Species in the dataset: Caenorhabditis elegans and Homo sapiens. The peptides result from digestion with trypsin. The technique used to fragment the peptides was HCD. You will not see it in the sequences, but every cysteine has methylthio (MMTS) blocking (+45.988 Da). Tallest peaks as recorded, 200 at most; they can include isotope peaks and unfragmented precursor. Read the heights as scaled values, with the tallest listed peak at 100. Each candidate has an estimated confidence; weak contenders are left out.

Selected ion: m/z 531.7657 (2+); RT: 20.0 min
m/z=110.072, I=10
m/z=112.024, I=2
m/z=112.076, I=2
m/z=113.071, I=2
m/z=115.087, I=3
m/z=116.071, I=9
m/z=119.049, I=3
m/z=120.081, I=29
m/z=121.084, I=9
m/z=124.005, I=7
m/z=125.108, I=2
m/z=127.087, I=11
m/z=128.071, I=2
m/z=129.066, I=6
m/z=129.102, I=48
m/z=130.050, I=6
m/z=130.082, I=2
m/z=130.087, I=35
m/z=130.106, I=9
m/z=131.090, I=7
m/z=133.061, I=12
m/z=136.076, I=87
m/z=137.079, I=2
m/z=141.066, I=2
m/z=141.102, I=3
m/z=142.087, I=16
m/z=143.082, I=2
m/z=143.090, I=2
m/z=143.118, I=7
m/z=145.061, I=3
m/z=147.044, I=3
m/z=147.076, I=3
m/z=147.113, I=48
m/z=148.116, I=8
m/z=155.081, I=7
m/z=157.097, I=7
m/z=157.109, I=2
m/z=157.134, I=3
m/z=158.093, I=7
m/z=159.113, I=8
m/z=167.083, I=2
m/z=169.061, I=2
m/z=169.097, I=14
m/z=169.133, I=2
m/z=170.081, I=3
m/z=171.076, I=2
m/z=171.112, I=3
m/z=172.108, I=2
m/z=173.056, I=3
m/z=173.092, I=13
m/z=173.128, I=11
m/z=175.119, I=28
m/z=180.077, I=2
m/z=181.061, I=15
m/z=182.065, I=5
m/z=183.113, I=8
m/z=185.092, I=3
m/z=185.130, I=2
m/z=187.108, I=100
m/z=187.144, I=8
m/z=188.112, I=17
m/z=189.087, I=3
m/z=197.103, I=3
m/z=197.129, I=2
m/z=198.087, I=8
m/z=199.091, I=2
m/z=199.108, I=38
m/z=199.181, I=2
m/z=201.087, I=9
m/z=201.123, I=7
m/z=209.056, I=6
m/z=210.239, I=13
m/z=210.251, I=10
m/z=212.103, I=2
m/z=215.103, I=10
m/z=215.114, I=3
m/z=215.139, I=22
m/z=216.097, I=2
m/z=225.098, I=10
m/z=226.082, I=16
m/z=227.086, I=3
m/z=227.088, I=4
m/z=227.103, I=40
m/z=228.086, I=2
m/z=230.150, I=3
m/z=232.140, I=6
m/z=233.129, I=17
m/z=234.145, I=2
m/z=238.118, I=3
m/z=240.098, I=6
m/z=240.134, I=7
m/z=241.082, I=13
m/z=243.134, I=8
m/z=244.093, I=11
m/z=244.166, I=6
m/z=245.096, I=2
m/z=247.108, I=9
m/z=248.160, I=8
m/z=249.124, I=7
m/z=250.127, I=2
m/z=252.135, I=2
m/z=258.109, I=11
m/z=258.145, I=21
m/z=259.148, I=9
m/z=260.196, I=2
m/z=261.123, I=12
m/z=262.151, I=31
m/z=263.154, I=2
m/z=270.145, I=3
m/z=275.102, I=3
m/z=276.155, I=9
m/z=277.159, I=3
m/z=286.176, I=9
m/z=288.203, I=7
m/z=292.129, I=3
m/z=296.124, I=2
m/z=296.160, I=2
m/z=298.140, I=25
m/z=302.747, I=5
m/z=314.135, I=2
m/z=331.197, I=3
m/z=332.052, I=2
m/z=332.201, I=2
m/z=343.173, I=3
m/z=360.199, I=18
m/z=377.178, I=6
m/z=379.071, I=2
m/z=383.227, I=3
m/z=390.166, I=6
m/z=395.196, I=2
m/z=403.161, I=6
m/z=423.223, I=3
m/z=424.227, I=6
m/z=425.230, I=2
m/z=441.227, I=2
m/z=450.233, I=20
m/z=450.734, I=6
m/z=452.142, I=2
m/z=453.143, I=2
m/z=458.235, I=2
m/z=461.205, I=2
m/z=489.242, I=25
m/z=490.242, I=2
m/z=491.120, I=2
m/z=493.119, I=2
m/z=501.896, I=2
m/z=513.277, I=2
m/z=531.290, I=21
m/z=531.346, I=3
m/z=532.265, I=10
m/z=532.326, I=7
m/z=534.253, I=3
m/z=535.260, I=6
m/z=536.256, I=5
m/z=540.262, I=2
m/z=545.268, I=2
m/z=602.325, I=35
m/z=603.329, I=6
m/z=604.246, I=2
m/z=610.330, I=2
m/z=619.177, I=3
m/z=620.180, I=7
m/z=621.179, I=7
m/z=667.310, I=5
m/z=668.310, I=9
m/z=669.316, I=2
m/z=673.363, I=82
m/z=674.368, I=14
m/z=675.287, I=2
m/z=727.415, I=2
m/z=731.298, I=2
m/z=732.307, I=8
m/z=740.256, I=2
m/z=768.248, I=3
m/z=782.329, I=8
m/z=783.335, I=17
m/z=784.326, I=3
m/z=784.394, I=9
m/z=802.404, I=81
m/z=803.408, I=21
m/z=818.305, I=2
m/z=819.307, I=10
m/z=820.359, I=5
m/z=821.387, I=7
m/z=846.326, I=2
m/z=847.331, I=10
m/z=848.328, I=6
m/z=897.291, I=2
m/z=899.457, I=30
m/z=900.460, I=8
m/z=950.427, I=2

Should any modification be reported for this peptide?
No, none to report.

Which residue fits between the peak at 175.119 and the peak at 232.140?
The step is 57.021; glycine (G) has residue mass 57.021 and matches it.

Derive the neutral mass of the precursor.
Taking the proton mass 1.00728 off the m/z and then multiplying by 2 gives 1061.517 Da.

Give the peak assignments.
y1: 175.12
y2: 232.14
y3: 360.20
y4: 489.24
y5: 602.33
y6: 673.36
y7: 802.40
y8: 899.46
y8++: 450.23
b2: 261.12
b3: 390.17
b4: 461.21
y1-H2O: 157.11
y1-NH3: 158.09
y2-NH3: 215.11
y3-NH3: 343.17
y7-H2O: 784.39
y8-H2O++: 441.23
a2: 233.13
int(PEA): 298.14
Y immonium: 136.08
Y immonium isotope: 137.08
y8++ isotope: 450.73
y4 isotope: 490.24
y5 isotope: 603.33
y6 isotope: 674.37
y7 isotope: 803.41
y8 isotope: 900.46

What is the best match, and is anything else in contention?
YPEALEQGR (99%)